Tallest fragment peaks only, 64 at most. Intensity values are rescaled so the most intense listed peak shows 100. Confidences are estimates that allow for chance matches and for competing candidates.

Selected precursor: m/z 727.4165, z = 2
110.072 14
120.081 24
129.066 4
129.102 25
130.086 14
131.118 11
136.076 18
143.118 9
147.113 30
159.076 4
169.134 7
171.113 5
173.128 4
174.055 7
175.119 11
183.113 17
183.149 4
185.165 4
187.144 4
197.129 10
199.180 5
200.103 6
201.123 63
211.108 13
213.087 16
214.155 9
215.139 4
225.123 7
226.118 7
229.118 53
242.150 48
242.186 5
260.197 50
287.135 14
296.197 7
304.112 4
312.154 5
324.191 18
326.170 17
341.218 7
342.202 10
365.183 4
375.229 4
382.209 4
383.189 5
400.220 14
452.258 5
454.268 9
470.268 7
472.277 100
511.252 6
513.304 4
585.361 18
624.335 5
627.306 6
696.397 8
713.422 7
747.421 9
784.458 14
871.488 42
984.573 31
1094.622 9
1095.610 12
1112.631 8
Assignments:
- 129.102: y1-H2O
- 130.086: y1-NH3
- 147.113: y1
- 159.076: SA internal
- 200.103: AQ internal
- 201.123: a2
- 211.108: b2-H2O
- 213.087: PD internal
- 214.155: IQ-CO internal
- 229.118: b2
- 242.150: IQ internal
- 242.186: y2-H2O
- 260.197: y2
- 287.135: SAQ internal
- 324.191: b3-H2O
- 326.170: LPD internal
- 341.218: VIQ internal
- 342.202: b3
- 400.220: QLSA internal
- 454.268: y4-H2O
- 472.277: y4
- 585.361: y5
- 696.397: y6-NH3
- 713.422: y6
- 784.458: y7
- 871.488: y8
- 984.573: y9
- 1094.622: y10-H2O
- 1095.610: y10-NH3
- 1112.631: y10
Rank 1: EVIQLSAQLPDLK
How sure: 99%
Modified residues: none | Molecular formula: C65H112N16O21 | Theoretical neutral mass: 1452.8188 Da | Explained intensity: 73% | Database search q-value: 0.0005 | Measured neutral mass: 1452.818 Da

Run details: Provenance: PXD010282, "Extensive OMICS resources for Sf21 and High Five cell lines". The study's record names Spodoptera frugiperda and Trichoplusia ni. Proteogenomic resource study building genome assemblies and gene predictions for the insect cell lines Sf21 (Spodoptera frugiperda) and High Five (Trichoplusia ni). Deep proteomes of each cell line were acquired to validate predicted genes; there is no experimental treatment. Sample conditions: strain: Sf21; material: cells; extract: tryptic peptides, high pH reversed-phase prefractionated; method: MaxQuant Andromeda peak list, HCD FTMS. The proteins were cleaved with trypsin. Note that fragments of known charge are reported as if singly charged.